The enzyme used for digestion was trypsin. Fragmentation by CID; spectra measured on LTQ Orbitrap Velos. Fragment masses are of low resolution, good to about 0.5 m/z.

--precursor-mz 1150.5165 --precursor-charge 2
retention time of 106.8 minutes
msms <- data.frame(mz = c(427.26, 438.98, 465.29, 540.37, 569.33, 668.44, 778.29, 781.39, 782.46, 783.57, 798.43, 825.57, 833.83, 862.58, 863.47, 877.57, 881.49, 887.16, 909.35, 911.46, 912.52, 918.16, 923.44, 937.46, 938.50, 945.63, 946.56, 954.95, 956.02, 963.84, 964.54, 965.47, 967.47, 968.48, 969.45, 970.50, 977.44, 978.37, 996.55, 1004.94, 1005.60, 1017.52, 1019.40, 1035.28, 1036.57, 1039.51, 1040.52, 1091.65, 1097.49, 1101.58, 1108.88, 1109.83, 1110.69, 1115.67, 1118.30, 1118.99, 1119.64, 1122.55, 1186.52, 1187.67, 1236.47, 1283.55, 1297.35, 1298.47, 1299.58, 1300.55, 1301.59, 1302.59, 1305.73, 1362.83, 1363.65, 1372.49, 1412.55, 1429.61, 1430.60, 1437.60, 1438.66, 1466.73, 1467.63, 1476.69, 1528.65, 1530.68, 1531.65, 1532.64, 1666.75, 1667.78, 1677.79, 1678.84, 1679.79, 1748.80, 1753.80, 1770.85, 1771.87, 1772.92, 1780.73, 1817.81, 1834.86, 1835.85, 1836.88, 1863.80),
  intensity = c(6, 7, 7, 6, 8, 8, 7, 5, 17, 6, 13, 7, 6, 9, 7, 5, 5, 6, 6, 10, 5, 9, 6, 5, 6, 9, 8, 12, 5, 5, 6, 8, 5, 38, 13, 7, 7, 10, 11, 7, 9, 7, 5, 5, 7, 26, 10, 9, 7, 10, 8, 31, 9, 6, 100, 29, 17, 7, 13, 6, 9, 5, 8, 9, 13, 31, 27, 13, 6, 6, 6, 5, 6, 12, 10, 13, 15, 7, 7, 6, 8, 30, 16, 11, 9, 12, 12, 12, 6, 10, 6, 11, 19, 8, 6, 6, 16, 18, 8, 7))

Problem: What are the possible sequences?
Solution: {"LC(cam)YDAFTENM(ox)AGENQLLER(+10)": 0.99}

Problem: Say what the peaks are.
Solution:
m/z 427.26: y_3
m/z 540.37: y_4
m/z 668.44: y_5
m/z 782.46: y_6
m/z 911.46: y_7
m/z 968.48: y_8
m/z 1039.51: y_9
m/z 1186.52: y_10
m/z 1300.55: y_11
m/z 1429.61: y_12
m/z 1530.68: y_13
m/z 1677.79: y_14
m/z 1748.80: y_15
m/z 1863.80: y_16
m/z 1283.55: y_11-NH3
m/z 1412.55: y_12-NH3
m/z 1097.49: b_9-NH3
m/z 1372.49: b_12-NH3
m/z 783.57: y_6 13C
m/z 912.52: y_7 13C
m/z 969.45: y_8 13C
m/z 1040.52: y_9 13C
m/z 1187.67: y_10 13C
m/z 1301.59: y_11 13C
m/z 1430.60: y_12 13C
m/z 1531.65: y_13 13C
m/z 1678.84: y_14 13C

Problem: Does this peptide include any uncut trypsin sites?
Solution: The peptide contains none.

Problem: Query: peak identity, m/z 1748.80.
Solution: The peak at m/z 1748.80 is y_15: the last 15 residues (AFTENMAGENQLLER), charge 1+.

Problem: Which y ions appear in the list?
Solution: y3, y4, y5, y6, y7, y8, y9, y10, y11, y12, y13, y14, y15 and y16.

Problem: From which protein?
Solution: DNA-dependent protein kinase catalytic subunit (PRKDC, P78527), residues 1918 to 1936.